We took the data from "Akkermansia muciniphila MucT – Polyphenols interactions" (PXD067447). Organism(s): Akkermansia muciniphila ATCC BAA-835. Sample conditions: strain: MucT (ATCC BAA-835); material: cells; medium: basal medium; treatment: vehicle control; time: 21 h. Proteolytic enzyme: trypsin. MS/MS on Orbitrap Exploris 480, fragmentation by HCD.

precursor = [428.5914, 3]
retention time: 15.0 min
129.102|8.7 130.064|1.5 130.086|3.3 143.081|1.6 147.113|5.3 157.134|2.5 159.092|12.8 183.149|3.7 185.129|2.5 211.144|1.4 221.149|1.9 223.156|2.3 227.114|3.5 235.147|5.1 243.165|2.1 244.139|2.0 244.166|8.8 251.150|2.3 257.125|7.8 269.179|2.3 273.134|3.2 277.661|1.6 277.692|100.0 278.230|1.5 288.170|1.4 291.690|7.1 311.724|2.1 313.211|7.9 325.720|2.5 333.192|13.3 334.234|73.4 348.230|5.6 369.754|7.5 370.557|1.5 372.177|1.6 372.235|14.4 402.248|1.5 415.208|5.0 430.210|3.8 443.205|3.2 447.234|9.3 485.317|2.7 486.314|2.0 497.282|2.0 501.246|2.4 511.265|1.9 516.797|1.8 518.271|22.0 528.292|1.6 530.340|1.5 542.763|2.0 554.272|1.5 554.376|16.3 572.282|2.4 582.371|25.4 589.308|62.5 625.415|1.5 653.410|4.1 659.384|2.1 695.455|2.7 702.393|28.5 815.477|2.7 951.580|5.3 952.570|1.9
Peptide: SRKPIIAANWK 99%
Mods: none | Chemical formula: C59H98N18O14 | Theoretical neutral mass: 1282.7510 Da | Mass error: +1.1 ppm | Intensity explained: 53% | From protein: Triosephosphate isomerase (tpiA, B2UP29) | Position in protein: 2-12 | Organism: Akkermansia muciniphila | Precursor neutral mass: 1282.752 Da
Annotation: 147.113: y1 +K, 333.192: y2 +W, 447.234: y3 +N, 518.271: y4 +A, 589.308: y5 +A, 702.393: y6 +I, 815.477: y7 +I, 244.139: b2 +SR, 372.235: b3 +K, 235.147: b4++ +P, 582.371: b5 +I, 291.690: b5++, 695.455: b6 +I, 348.230: b6++, 951.580: b9 +AAN, 129.102: y1-H2O, 130.086: y1-NH3, 430.210: y3-NH3, 501.246: y4-NH3, 572.282: y5-NH3, 227.114: b2-NH3, 554.376: a5, 143.081: int. AA, 157.134: int. IA-CO, 183.149: int. PI-CO, 185.129: int. IA, 211.144: int. PI, 257.125: int. AAN, 443.205: int. AANW, 159.092: W immonium
Probable second peptide in the scan: HLPYIEKVQR (3+), giving 251.150: b2, 402.248: y3, 511.265: b4, 530.340: y4, 659.384: y5